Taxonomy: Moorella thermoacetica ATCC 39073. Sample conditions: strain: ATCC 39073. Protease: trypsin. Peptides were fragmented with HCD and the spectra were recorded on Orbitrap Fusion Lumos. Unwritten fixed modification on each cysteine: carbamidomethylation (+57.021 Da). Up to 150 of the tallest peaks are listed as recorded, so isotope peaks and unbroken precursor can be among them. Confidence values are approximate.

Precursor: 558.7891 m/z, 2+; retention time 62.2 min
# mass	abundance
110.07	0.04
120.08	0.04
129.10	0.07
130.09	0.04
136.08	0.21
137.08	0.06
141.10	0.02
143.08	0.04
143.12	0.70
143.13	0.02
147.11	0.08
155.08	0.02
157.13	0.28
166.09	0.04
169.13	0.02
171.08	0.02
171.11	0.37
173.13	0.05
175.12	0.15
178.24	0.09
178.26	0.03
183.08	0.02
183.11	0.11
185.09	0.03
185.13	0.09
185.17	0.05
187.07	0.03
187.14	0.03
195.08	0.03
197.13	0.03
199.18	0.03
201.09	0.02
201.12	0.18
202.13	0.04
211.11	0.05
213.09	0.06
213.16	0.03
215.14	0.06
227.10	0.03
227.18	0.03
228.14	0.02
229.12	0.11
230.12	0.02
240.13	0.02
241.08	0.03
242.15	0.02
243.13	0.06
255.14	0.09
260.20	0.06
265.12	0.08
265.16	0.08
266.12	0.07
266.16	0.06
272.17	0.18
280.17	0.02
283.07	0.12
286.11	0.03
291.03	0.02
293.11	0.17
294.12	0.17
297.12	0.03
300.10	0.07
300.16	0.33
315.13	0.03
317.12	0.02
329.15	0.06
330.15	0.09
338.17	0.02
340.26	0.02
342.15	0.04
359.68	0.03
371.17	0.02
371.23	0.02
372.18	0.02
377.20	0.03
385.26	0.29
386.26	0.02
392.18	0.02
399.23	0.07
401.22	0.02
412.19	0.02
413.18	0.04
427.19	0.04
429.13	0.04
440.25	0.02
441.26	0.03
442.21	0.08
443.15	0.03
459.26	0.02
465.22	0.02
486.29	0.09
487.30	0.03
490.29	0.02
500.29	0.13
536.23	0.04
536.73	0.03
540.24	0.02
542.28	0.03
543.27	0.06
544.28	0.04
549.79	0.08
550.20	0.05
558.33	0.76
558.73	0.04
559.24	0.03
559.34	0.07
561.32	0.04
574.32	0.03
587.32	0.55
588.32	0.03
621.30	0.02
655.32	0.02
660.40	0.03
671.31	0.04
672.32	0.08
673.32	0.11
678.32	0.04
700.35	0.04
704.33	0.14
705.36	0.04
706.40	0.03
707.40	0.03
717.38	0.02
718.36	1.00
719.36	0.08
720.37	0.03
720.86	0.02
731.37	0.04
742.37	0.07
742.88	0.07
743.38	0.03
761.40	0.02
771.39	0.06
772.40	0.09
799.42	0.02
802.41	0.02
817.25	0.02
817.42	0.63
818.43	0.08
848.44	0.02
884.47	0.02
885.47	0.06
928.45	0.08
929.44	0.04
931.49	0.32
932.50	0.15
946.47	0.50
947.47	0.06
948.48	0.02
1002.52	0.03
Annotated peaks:
175.12 y1
272.17 y2
385.26 y3
500.29 y4
587.32 y5
718.36 y6
359.68 y6++
817.42 y7
946.47 y8
171.11 b2
300.16 b3
255.14 y2-NH3
700.35 y6-H2O
928.45 y8-H2O
929.44 y8-NH3
465.22 y8-NH3++
143.12 a2
549.79 precursor-H2O++
201.12 internal EV-CO
211.11 internal EV-H2O
215.14 internal IE-CO
229.12 internal EV
243.13 internal IE
202.13 internal EV-CO isotope
230.12 internal EV isotope
386.26 y3 isotope
588.32 y5 isotope
719.36 y6 isotope
818.43 y7 isotope
947.47 y8 isotope
948.48 y8 2nd isotope
Leading candidate: GIEVMSDLPR
Confidence: high, 99%
Other candidates: none close
Modified residues: none | Elemental formula: C47H81N13O16S | Monoisotopic mass: 1115.5645 Da | Error: -0.8 ppm | Matched intensity: 47% | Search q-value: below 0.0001